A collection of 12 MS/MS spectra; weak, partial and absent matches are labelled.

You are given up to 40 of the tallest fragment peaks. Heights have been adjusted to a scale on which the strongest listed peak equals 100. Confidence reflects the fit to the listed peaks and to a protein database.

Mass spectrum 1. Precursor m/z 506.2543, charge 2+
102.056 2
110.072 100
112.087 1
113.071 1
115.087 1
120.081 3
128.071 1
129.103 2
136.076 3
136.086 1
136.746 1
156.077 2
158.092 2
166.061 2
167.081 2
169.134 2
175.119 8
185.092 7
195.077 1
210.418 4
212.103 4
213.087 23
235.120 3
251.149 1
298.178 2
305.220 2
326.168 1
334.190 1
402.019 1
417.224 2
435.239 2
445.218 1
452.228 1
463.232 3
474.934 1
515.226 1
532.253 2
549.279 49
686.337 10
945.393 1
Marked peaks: [(175.119, "y1"), (452.228, "y3"), (549.279, "y4"), (686.337, "y5"), (213.087, "b2"), (326.168, "b3"), (463.232, "b4"), (158.092, "y1-NH3"), (532.253, "y4-NH3"), (195.077, "b2-H2O"), (445.218, "b4-H2O"), (128.071, "a1"), (185.092, "a2"), (298.178, "a3"), (435.239, "a4"), (212.103, "internal-PN"), (235.120, "internal-HP"), (251.149, "internal-IH"), (102.056, "immonium E"), (110.072, "immonium H"), (112.087, "immonium R-NH3"), (136.076, "immonium Y")]
Likeliest peptide: (+26.02)-EGIHPNYR [80%]

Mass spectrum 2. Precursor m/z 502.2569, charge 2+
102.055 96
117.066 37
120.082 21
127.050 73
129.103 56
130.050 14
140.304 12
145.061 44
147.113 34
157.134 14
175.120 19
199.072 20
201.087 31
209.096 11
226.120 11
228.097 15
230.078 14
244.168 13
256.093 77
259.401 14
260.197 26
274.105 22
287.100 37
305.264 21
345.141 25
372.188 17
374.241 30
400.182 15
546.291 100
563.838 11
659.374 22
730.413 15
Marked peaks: [(147.113, "y1"), (260.197, "y2"), (374.241, "y3"), (546.291, "y5"), (659.374, "y6"), (730.413, "y7"), (145.061, "b2"), (274.105, "b3"), (345.141, "b4"), (129.103, "y1-H2O"), (127.050, "b2-H2O"), (256.093, "b3-H2O"), (117.066, "a2"), (201.087, "internal-EA"), (230.078, "internal-N(+0.98)N"), (287.100, "internal-GN(+0.98)N"), (400.182, "internal-LGN(+0.98)N"), (102.055, "immonium E")]
Likeliest peptide: GSEALGN(+0.98)NLK [85%] or GSEALGNN(+0.98)LK [10%]
Positional isomers that this scan does not fully resolve.
Backbone bonds with an ion: 7 of 9; From protein: Porin (H16_A0083, Q0KFI6); Protein positions: 64-73

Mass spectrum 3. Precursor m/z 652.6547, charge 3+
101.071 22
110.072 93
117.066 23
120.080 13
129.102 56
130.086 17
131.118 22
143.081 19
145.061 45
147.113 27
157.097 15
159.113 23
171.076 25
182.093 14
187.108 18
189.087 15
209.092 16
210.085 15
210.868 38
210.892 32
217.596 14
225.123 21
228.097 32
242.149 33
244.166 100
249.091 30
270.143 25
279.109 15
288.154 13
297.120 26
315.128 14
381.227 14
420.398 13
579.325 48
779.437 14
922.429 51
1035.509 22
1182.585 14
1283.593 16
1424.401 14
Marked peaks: [(147.113, "y1"), (244.166, "y2"), (381.227, "y3"), (579.325, "y5"), (922.429, "y8"), (1035.509, "y9"), (1283.593, "y11"), (145.061, "b2"), (129.102, "y1-H2O"), (130.086, "y1-NH3"), (228.097, "b3-H2O"), (315.128, "b4-H2O"), (117.066, "a2"), (159.113, "internal-SV-CO"), (171.076, "internal-ST-H2O"), (187.108, "internal-SV"), (189.087, "internal-ST"), (242.149, "internal-LQ"), (249.091, "internal-TM(+15.99)"), (270.143, "internal-TSV-H2O"), (288.154, "internal-TSV"), (101.071, "immonium Q"), (110.072, "immonium H")]
Likeliest peptide: GSTSVLQTM(+15.99)INNN(+0.98)PTHPK [35%] or GSTSVLQTM(+15.99)IN(+0.98)NNPTHPK [30%] or GSTSVLQTM(+15.99)INN(+0.98)NPTHPK [25%]
Positional isomers that this scan does not fully resolve.
From protein: Cell division coordinator CpoB (cpoB, Q0K7W7); Protein positions: 186-203

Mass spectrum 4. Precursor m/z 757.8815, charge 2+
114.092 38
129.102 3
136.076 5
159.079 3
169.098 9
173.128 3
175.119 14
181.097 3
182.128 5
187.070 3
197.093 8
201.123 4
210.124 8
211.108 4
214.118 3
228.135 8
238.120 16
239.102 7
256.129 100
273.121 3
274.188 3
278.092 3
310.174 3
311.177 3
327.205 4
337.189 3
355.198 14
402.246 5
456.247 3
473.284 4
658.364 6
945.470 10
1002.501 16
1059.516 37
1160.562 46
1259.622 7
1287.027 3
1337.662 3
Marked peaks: [(175.119, "y1"), (274.188, "y2"), (402.246, "y4"), (473.284, "y5"), (658.364, "y7"), (945.470, "y10"), (1002.501, "y11"), (1059.516, "y12"), (1160.562, "y13"), (1259.622, "y14"), (256.129, "b2"), (355.198, "b3"), (456.247, "b4"), (238.120, "b2-H2O"), (239.102, "b2-NH3"), (337.189, "b3-H2O"), (114.092, "a1"), (228.135, "a2"), (327.205, "a3"), (173.128, "internal-VT-CO"), (187.070, "internal-GE"), (201.123, "internal-VT"), (214.118, "internal-NV"), (273.121, "internal-TGGG")]
Likeliest peptide: (+42.01)-VNVTGGGETGQAGAVR [75%]

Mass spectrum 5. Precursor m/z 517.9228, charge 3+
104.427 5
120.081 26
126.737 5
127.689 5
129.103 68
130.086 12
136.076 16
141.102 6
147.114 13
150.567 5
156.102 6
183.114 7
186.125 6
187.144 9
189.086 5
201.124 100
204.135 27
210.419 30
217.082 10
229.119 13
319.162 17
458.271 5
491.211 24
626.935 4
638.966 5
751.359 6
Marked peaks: [(147.114, "y1"), (204.135, "y2"), (319.162, "y3"), (491.211, "y5"), (751.359, "y7"), (229.119, "b2"), (129.103, "y1-H2O"), (130.086, "y1-NH3"), (186.125, "y2-H2O"), (201.124, "a2"), (189.086, "internal-DT-CO"), (217.082, "internal-DT"), (120.081, "immonium F")]
Likeliest peptide: DLDTLKDFIGDN(+0.98)GK [90%]
Backbone bonds with an ion: 6 of 13; From protein: Small ribosomal subunit protein bS18 (rpsR, Q0K9E7); Protein positions: 41-54

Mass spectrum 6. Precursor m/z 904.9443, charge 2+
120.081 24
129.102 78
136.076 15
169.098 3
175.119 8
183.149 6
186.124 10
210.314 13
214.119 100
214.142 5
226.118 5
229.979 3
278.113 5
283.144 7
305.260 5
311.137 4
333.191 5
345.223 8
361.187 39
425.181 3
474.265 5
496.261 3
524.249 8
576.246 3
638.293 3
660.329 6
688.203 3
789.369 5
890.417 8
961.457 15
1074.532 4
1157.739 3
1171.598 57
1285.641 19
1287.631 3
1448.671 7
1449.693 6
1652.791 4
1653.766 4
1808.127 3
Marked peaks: [(175.119, "y1"), (345.223, "y3"), (474.265, "y4"), (660.329, "y6"), (789.369, "y7"), (890.417, "y8"), (961.457, "y9"), (1074.532, "y10"), (1171.598, "y11"), (1285.641, "y12"), (1652.791, "y15"), (214.119, "b2"), (361.187, "b3"), (524.249, "b4"), (638.293, "b5"), (129.102, "a1"), (186.124, "a2"), (333.191, "a3"), (278.113, "internal-YN"), (283.144, "internal-FY-CO"), (311.137, "internal-FY"), (425.181, "internal-FYN"), (120.081, "immonium F"), (136.076, "immonium Y")]
Likeliest peptide: (+57.02)-VGFYNPLATEGEEGLR [90%]
Backbone bonds with an ion: 13 of 15; From protein: Small ribosomal subunit protein bS16 (rpsP, Q0KD81); Protein positions: 36-51

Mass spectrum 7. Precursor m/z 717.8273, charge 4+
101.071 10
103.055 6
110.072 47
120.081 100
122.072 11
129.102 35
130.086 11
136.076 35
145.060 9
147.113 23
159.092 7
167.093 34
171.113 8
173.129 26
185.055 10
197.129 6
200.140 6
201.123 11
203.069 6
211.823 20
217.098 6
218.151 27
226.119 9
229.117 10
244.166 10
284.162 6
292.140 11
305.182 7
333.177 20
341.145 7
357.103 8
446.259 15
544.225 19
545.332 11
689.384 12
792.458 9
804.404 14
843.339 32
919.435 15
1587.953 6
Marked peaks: [(147.113, "y1"), (218.151, "y2"), (333.177, "y3"), (167.093, "y3++"), (446.259, "y4"), (545.332, "y5"), (689.384, "y7"), (804.404, "y8"), (919.435, "y9"), (292.140, "b2"), (544.225, "b4"), (843.339, "b7"), (129.102, "y1-H2O"), (130.086, "y1-NH3"), (200.140, "y2-H2O"), (201.123, "y2-NH3"), (145.060, "internal-GS"), (229.117, "internal-LD"), (110.072, "immonium H"), (120.081, "immonium F"), (136.076, "immonium Y")]
Likeliest peptide: (+57.02)-HPHDPSDPNHTFYFSLDDGSVIDAK [30%] or H(+57.02)PHDPSDPNHTFYFSLDDGSVIDAK [5%]
Positional isomers that this scan does not fully resolve.

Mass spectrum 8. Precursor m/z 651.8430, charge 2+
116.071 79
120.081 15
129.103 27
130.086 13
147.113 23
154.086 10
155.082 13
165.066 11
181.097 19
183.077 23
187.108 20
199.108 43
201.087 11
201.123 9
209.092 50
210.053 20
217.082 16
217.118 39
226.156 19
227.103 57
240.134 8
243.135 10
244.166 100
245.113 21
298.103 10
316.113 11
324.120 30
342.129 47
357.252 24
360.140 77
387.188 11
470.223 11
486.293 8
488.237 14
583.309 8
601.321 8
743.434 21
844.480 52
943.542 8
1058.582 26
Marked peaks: [(147.113, "y1"), (244.166, "y2"), (357.252, "y3"), (486.293, "y4"), (743.434, "y7"), (844.480, "y8"), (943.542, "y9"), (1058.582, "y10"), (245.113, "b2"), (360.140, "b3"), (129.103, "y1-H2O"), (130.086, "y1-NH3"), (226.156, "y2-H2O"), (227.103, "b2-H2O"), (342.129, "b3-H2O"), (116.071, "a1"), (217.118, "a2"), (201.123, "internal-VT"), (217.082, "internal-TD"), (243.135, "internal-IE"), (387.188, "internal-GSIE")]
Likeliest peptide: (+42.01)-TTDVTGSIELPK [85%]
Backbone bonds with an ion: 8 of 11; From protein: Elongation factor Tu (tuf1, Q0K5Z9); Protein positions: 337-348

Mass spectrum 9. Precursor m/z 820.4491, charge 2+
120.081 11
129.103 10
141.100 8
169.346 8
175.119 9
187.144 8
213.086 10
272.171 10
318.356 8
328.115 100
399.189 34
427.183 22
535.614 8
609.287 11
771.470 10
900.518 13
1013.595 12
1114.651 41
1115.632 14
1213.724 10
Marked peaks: [(175.119, "y1"), (771.470, "y7"), (900.518, "y8"), (1013.595, "y9"), (1114.651, "y10"), (1213.724, "y11"), (213.086, "b2"), (328.115, "b3"), (427.183, "b4"), (609.287, "b6-H2O"), (399.189, "a4")]
Likeliest peptide: (+26.02)-EGDVVTLETPALTLR [90%]
Backbone bonds with an ion: 8 of 14

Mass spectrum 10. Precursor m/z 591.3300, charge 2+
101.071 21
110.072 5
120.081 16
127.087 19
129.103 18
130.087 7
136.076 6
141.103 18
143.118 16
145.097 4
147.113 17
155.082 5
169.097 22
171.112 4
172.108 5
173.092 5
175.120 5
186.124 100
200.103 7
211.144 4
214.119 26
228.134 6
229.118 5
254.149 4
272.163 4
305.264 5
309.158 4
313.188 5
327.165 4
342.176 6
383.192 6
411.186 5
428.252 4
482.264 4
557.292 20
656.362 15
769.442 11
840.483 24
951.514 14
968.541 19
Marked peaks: [(147.113, "y1"), (428.252, "y4"), (557.292, "y5"), (656.362, "y6"), (769.442, "y7"), (840.483, "y8"), (968.541, "y9"), (214.119, "b2"), (342.176, "b3"), (129.103, "y1-H2O"), (130.087, "y1-NH3"), (951.514, "y9-NH3"), (186.124, "a2"), (172.108, "internal-QA-CO"), (200.103, "internal-QA"), (228.134, "internal-VQ"), (229.118, "internal-VE"), (313.188, "internal-QAL"), (411.186, "internal-EN(-17.03)LA"), (101.071, "immonium Q")]
Likeliest peptide: NVQALVEN(-17.03)LAK [70%]

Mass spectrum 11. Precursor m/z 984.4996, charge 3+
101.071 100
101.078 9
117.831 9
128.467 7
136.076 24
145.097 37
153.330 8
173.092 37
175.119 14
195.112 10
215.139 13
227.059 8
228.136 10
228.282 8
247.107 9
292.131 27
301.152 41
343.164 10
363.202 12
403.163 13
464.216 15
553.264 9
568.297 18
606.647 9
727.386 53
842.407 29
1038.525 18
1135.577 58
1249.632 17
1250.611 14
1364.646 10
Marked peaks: [(175.119, "y1"), (363.202, "y3"), (727.386, "y7"), (842.407, "y8"), (1038.525, "y10"), (1135.577, "y11"), (568.297, "y11++"), (1249.632, "y12"), (1364.646, "y13"), (173.092, "b2"), (301.152, "b3"), (464.216, "b4"), (145.097, "a2"), (195.112, "internal-PP"), (215.139, "internal-IT"), (228.136, "internal-QV"), (292.131, "internal-QY"), (343.164, "internal-VQD"), (101.071, "immonium Q"), (136.076, "immonium Y")]
Likeliest peptide: TAQYQVQDGVAVITLDNPPVN(+0.98)GLGHSTR [90%]
Backbone bonds with an ion: 11 of 27; From protein: 3-hydroxyacyl-CoA dehydrogenase (H16_A1526, Q0KBG3); Protein positions: 2-29

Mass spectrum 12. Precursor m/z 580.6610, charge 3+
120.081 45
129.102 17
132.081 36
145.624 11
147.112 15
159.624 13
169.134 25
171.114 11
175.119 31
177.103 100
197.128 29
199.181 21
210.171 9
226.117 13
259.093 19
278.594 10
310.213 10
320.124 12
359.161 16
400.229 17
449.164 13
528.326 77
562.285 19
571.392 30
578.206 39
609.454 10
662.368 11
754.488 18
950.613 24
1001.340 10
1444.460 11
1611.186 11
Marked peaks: [(147.112, "y1"), (528.326, "y4"), (754.488, "y6"), (950.613, "y8"), (320.124, "b2"), (449.164, "b3"), (578.206, "b4"), (129.102, "y1-H2O"), (177.103, "a1"), (169.134, "internal-VP-CO"), (197.128, "internal-VP"), (226.117, "internal-PQ"), (259.093, "internal-EE"), (310.213, "internal-IVP"), (120.081, "immonium F")]
Likeliest peptide: (+57.02)-FDEEIVPVLIPQRK [75%]

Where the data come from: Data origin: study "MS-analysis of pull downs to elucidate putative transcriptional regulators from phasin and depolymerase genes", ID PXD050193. The sample was sourced from Cupriavidus necator H16. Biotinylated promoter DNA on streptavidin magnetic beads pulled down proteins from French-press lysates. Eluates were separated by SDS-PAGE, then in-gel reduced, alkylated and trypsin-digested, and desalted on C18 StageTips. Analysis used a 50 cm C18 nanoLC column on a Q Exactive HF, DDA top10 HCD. Protein digestion was performed with trypsin. Mass spectrometer: Q Exactive HF. Note that fragments of known charge are reported as if singly charged.